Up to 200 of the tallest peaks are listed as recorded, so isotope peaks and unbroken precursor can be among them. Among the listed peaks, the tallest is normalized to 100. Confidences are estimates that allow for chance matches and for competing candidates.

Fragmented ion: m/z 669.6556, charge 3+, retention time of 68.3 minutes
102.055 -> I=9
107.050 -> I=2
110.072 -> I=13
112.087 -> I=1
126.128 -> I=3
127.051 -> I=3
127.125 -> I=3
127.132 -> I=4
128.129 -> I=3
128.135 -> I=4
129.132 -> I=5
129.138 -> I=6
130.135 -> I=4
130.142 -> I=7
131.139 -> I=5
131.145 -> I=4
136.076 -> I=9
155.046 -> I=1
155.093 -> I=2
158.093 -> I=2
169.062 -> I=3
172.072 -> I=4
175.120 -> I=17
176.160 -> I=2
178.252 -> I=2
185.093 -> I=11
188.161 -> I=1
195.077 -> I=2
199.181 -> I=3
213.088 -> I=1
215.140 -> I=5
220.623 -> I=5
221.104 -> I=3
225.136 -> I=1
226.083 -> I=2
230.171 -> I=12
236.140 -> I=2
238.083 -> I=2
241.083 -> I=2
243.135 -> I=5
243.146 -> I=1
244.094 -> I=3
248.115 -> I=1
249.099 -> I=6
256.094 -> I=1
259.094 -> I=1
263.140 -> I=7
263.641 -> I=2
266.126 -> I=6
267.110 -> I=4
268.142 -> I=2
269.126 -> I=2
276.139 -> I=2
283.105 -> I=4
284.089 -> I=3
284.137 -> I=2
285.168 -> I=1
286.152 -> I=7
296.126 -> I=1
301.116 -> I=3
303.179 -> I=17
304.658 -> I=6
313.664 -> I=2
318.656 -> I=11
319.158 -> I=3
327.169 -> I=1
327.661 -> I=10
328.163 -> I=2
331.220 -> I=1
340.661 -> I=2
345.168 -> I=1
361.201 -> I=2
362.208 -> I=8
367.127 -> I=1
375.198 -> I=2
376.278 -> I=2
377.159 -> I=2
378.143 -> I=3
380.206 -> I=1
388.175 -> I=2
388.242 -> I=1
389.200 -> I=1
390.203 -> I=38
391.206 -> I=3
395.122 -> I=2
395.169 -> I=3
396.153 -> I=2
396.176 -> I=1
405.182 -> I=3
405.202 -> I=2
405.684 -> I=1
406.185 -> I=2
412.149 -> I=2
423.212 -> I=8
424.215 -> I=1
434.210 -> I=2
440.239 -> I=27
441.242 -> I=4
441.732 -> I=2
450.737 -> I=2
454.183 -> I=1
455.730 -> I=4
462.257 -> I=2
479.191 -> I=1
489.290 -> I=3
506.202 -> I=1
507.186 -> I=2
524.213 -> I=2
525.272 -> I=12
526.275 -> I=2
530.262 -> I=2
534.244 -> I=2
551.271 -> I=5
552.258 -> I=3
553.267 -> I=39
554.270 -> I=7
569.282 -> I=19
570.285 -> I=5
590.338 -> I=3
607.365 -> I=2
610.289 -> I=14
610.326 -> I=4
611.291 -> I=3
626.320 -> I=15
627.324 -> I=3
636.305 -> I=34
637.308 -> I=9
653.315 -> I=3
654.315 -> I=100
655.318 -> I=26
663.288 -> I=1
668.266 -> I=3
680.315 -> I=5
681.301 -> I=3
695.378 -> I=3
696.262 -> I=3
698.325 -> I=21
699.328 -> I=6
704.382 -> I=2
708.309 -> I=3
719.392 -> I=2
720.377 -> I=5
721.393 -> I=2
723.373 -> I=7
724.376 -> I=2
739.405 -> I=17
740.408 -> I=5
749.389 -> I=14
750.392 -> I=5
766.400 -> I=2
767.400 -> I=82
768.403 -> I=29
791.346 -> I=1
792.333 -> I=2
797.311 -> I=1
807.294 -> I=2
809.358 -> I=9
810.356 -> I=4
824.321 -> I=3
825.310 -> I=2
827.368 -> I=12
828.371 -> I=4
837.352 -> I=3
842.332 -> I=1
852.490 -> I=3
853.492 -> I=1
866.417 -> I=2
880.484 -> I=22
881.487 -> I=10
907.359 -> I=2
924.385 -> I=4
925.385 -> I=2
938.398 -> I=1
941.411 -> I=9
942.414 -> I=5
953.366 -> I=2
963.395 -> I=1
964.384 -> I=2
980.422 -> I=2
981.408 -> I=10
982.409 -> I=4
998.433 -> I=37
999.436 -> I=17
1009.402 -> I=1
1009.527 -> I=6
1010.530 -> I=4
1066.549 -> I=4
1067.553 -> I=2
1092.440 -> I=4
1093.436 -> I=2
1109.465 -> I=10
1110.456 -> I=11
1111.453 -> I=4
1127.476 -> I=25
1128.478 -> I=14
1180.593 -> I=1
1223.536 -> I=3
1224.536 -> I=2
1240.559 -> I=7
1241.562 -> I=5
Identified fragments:
y1 +R 175.120
y2 +Q 303.179
y3 +H 440.239
y3^2 220.623
y4 +E 569.282
y5 +E 698.325
y6 +E 827.368
y7 +N 941.411
y8 +G 998.433
y9 +E 1127.476
y10 +L 1240.559
b1 +(+229.16)-C(+57.02) 390.203
b2 +Y 553.267
b3 +T 654.315
b4 +L 767.400
b5 +L 880.484
b6 +E 1009.527
b7 +G 1066.549
b8 +N 1180.593
y1-NH3 158.093
y2-H2O 285.168
y2-NH3 286.152
y3-NH3 423.212
y4-H2O 551.271
y4-NH3 552.258
y4-H2O^2 276.139
y5-H2O 680.315
y5-NH3 681.301
y5-H2O^2 340.661
y6-H2O 809.358
y6-H2O^2 405.182
y7-NH3 924.385
y8-H2O 980.422
y8-NH3 981.408
y9-H2O 1109.465
y9-NH3 1110.456
y10-NH3 1223.536
b3-H2O 636.305
b4-H2O 749.389
a1 362.208
a2 525.272
a3 626.320
a4 739.405
a5 852.490
internal GN 172.072
internal TL 215.140
internal NE-H2O 226.083
internal EE-H2O 241.083
internal LE 243.135
internal NE 244.094
internal EH-H2O 249.099
internal EE 259.094
internal HQ 266.126
internal EH 267.110
internal EGN-H2O 283.105
internal EGN 301.116
internal EHQ-H2O 377.159
internal EEH-H2O 378.143
internal EHQ 395.169
internal EEH 396.153
internal EEHQ 524.213
immonium E 102.055
immonium H 110.072
immonium R-NH3 112.087
immonium Y 136.076
tag ion 230.171
reporter ion 126.128
reporter ion 127.125
reporter ion 127.132
reporter ion 128.129
reporter ion 128.135
reporter ion 129.132
reporter ion 129.138
reporter ion 130.135
reporter ion 130.142
reporter ion 131.139
reporter ion 131.145
b1 M+1 391.206
internal EHQ M+1 396.176
y6-H2O^2 M+1 405.684
y3-NH3 M+1 424.215
y3 M+1 441.242
a2 M+1 526.275
b2 M+1 554.270
y4 M+1 570.285
a3 M+1 627.324
b3-H2O M+1 637.308
b3 M+1 655.318
y5 M+1 699.328
a4 M+1 740.408
b4-H2O M+1 750.392
b4 M+1 768.403
y6-H2O M+1 810.356
y6 M+1 828.371
a5 M+1 853.492
b5 M+1 881.487
y7-NH3 M+1 925.385
y7 M+1 942.414
y8-NH3 M+1 982.409
y8 M+1 999.436
b6 M+1 1010.530
b7 M+1 1067.553
y9-NH3 M+1 1111.453
y9 M+1 1128.478
y10-NH3 M+1 1224.536
y10 M+1 1241.562
Proposed peptides: {"(+229.16)-C(+57.02)YTLLEGNEEEHQR": 0.99}
Modified residues: a TMT 6/10/11-plex tag on the N-terminus and carbamidomethylation on C1
Formula: C81[13C]4H132N23[15N]O30S
Share of listed intensity explained: 81%
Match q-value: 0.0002
Precursor neutral mass: 2005.945 Da
Order taken from the database: none

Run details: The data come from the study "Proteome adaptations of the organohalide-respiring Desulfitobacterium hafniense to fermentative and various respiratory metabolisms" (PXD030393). Sample origin: Desulfitobacterium hafniense DCB-2. enzyme=trypsin. Precursors were fragmented using HCD; instrument: Orbitrap Fusion Lumos.